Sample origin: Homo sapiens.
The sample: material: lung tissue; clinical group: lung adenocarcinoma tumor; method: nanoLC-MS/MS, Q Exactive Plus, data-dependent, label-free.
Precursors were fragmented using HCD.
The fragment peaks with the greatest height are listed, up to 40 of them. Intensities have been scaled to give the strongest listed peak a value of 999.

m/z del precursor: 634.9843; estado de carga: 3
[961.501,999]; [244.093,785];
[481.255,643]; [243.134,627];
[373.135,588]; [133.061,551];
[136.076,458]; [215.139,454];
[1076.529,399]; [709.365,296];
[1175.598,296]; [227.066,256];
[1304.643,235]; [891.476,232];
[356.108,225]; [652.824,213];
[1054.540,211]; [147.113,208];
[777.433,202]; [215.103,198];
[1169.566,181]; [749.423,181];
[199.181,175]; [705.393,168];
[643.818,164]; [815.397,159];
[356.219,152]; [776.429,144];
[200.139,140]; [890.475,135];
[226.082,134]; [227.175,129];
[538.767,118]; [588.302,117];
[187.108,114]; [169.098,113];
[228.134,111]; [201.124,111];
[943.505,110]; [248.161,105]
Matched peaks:
mz,ion
147.113,y1
749.423,y6
961.501,y8
481.255,y8 2+
1076.529,y9
538.767,y9 2+
1175.598,y10
588.302,y10 2+
1304.643,y11
652.824,y11 2+
709.365,y12 2+
244.093,b2
373.135,b3
643.818,y11-H2O 2+
226.082,b2-H2O
227.066,b2-NH3
356.108,b3-NH3
187.108,VD-CO internal
199.181,II-CO internal
215.103,VD internal
215.139,EI-CO internal
227.175,II internal
243.134,EI internal
356.219,EII internal
Call: DQEIIEVDPDTKEMLK [very high]
Modifications: none
Formula: C81H135N19O31S
Theoretical neutral mass: 1901.9292 Da
Cleavages seen: 9 of 15
From protein: Small ribosomal subunit protein eS17 (RPS17, P08708)
Position in protein: 92-107
Taxon: Homo sapiens
Neutral mass: 1901.931 Da